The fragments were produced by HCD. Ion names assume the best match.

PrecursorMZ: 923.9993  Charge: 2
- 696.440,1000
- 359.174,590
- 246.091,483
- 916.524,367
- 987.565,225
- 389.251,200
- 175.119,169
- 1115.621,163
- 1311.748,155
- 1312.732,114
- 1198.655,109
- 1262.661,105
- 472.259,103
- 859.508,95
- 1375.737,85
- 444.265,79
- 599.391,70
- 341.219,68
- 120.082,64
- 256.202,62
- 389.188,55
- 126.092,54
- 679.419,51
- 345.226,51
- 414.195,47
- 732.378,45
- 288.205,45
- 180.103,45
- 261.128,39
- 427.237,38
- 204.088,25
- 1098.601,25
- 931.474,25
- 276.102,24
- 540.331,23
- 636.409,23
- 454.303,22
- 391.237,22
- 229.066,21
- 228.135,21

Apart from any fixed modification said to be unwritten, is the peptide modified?
Yes, the peptide is modified: oxidation on M6.

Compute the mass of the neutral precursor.
Using (m/z − 1.00728) × 2, the mass is 1845.984 Da.

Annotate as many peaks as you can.
175.119: y1, 228.135: NL internal, 229.066: b2-NH3, 246.091: b2, 261.128: LM[Oxidation] internal, 276.102: M[Oxidation]Q internal, 288.205: y2, 341.219: NLI internal, 359.174: b3, 389.188: LM[Oxidation]Q internal, 389.251: y3, 444.265: a4, 454.303: NLIL internal, 472.259: b4, 599.391: y5, 679.419: y6-NH3, 696.440: y6, 732.378: b6, 859.508: y7, 916.524: y8, 931.474: b8, 987.565: y9, 1098.601: y10-NH3, 1115.621: y10, 1198.655: y11-CH4SO, 1262.661: y11, 1311.748: y12-CH4SO, 1375.737: y12

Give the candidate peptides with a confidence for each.
MNLILM[Oxidation]QAGYPPITIR
Confidence in the match: 0.99

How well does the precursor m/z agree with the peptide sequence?
From the calculated m/z, 923.9995, an error of -0.2 ppm follows.

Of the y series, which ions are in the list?
y1, y2, y3, y5, y6, y7, y8, y9, y10, y11 and y12.

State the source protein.
Protein adenylyltransferase FICD (FICD, Q9BVA6), residues 377 to 392.

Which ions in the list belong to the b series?
b2, b3, b4, b6 and b8.